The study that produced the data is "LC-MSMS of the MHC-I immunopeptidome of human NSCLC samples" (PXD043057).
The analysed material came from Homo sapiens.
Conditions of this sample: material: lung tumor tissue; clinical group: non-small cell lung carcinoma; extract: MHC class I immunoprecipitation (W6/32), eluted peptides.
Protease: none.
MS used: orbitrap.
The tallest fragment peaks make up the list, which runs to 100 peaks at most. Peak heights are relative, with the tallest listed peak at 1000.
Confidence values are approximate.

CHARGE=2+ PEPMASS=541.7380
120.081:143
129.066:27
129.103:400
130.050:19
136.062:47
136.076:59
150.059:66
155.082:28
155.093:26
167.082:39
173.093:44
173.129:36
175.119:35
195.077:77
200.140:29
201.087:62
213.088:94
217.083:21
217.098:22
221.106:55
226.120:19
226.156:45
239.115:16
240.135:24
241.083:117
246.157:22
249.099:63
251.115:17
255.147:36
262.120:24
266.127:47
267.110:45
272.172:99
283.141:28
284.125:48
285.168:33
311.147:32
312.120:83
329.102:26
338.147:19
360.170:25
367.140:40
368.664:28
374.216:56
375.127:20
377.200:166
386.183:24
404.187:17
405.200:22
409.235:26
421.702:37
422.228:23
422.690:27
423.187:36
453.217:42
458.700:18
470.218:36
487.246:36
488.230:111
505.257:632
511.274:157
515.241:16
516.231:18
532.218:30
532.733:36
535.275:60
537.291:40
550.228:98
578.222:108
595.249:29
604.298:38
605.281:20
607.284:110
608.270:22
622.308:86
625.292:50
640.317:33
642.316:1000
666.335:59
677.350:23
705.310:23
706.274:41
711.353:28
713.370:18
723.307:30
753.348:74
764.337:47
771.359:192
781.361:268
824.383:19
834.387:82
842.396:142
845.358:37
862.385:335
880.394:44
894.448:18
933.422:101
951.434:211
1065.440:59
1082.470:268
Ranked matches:
1. [Gln->pyro-Glu]-QEAEHQRAM	99%
Modified residues: cyclisation to pyroglutamate on the N-terminus
Elemental formula: C43H67N15O16S
Theoretical neutral mass: 1081.4611 Da
Cleavages seen: 7 of 8
Taxon: Homo sapiens
Residues whose order the peaks leave open: Q1-E2
Peaks accounted for:
150.06,y1 +M
377.20,y3 +RA
505.26,y4 +Q
642.32,y5 +H
771.36,y6 +E
386.18,y6++
842.40,y7 +A
421.70,y7++
241.08,b2 +[Gln->pyro-Glu]-QE
312.12,b3 +A
578.22,b5 +EH
862.39,b7 +QR
933.42,b8 +A
360.17,y3-NH3
487.25,y4-H2O
488.23,y4-NH3
625.29,y5-NH3
753.35,y6-H2O
824.38,y7-H2O
845.36,b7-NH3
422.69,b7-H2O++
458.70,b8-NH3++
213.09,a2
284.13,a3
550.23,a5
834.39,a7
532.73,p-H2O++
1082.47,p
173.09,int EA-CO
201.09,int EA
239.12,int EH-CO
249.10,int EH-H2O
266.13,int HQ
267.11,int EH
285.17,int QR
338.15,int AEH
422.23,int HQR